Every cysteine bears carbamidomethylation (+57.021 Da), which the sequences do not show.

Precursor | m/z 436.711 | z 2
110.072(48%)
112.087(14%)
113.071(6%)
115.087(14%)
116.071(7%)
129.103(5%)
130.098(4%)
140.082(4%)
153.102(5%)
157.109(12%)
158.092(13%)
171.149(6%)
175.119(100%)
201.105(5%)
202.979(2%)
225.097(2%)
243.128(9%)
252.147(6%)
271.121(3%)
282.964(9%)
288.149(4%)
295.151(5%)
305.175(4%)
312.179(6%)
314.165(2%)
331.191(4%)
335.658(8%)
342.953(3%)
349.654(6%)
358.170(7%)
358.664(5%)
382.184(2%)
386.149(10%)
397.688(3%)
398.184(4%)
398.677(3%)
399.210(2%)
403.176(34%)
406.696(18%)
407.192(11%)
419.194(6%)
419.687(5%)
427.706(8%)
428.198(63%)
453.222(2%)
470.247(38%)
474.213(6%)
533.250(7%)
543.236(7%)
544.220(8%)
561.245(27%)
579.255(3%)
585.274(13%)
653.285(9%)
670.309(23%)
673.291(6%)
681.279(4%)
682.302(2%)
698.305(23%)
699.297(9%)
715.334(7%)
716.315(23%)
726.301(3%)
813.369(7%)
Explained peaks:
ion	m/z
immonium H	110.07
immonium R-NH3	112.09
y1-H2O	157.11
y1-NH3	158.09
y1	175.12
internal SH	225.10
b2-NH3	271.12
b2	288.15
y2-NH3	295.15
y2	312.18
b6++	349.65
y6++	358.66
y3-NH3	382.18
b3-NH3	386.15
y3	399.21
b3	403.18
p-H2O++	427.71
p-NH3++	428.20
y4-NH3	453.22
y4	470.25
b4	474.21
a5	533.25
b5-H2O	543.24
b5-NH3	544.22
b5	561.25
y5	585.27
a6	670.31
b6-NH3	681.28
b6	698.31
y6	716.32
Top hit: RMDASHR (confidence 99%)
Backbone bonds with an ion: 6 of 6; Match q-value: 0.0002; Source protein: Aldehyde dehydrogenase, mitochondrial (ALDH2, P05091); Precursor neutral mass: 871.407 Da

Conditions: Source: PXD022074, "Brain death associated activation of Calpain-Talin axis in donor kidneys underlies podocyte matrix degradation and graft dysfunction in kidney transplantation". Biological source: Homo sapiens. Conditions of this sample: run type: fraction series; material: kidney cortex biopsy, pooled; fraction: gel slice 13. Digestion protease: trypsin. The measurements were made on Q Exactive HF.